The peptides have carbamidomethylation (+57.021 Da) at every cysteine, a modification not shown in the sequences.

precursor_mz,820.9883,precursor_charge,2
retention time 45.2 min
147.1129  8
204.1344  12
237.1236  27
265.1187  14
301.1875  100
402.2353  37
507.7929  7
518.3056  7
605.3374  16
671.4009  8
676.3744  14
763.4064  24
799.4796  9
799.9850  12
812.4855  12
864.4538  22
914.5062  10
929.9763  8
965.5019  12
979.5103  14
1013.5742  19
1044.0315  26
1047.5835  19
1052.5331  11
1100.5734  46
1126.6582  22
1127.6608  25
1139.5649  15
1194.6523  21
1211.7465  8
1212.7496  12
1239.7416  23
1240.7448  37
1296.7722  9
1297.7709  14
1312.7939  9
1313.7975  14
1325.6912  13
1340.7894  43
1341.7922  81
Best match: not identified

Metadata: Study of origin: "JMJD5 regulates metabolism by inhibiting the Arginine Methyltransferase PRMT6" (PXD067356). Species listed for the study: Homo sapiens and Mus musculus. Experimental condition: genotype: JMJD5 wild type. The digestion used trypsin. For these measurements the instrument was Orbitrap Fusion Lumos and fragmentation was done by HCD.